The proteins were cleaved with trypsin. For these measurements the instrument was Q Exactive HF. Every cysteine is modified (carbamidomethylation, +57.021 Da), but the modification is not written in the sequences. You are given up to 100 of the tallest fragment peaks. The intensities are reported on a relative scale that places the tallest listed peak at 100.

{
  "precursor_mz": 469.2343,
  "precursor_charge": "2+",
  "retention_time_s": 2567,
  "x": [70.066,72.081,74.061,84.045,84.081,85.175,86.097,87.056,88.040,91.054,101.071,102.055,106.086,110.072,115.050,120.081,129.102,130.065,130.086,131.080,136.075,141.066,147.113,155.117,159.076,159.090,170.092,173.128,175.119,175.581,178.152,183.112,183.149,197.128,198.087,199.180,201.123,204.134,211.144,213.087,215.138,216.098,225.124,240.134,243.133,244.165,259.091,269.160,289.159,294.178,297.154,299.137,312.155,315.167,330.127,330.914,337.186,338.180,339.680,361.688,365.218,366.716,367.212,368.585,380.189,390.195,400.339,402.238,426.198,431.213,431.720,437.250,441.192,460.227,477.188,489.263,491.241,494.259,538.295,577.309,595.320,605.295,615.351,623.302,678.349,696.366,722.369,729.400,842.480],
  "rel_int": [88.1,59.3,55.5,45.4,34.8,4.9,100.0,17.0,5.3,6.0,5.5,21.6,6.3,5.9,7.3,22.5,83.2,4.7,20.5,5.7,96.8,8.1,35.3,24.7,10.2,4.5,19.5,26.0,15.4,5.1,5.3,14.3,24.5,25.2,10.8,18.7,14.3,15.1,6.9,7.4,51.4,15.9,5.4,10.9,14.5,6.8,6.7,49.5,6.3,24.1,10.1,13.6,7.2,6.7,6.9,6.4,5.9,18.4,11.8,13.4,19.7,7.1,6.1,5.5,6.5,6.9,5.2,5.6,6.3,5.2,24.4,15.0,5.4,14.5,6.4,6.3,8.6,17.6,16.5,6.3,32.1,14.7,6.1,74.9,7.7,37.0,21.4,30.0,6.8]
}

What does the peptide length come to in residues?
It has 9 residues.

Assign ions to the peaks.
{"Imm-V": 72.081, "Imm-T": 74.061, "Imm-E-H2O": 84.045, "Imm-K-NH3": 84.081, "a2": 87.056, "Imm-E": 102.055, "b2": 115.050, "Imm-F": 120.081, "y1-H2O": 129.102, "y1-NH3": 130.086, "y1": 147.113, "b3-H2O": 198.087, "b3": 216.098, "y2": 294.178, "b4-H2O": 297.154, "y5²⁺": 312.155, "b4": 315.167, "int(EEA)": 330.127, "y6²⁺": 361.688, "y3": 365.218, "b5-H2O": 426.198, "y8-H2O²⁺": 431.720, "parent-H2O²⁺": 460.227, "y4": 494.259, "y5-H2O": 605.295, "y5": 623.302, "y6": 722.369}

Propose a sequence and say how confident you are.
GGTVEEAFK - 0.99
Probable co-eluting peptide: ELTGTVYR, 2+, precursor 469.75. Ions: y1 175.119, b2 243.133, y2 338.180, y3 437.250, y4 538.295, y5 595.320, y6 696.366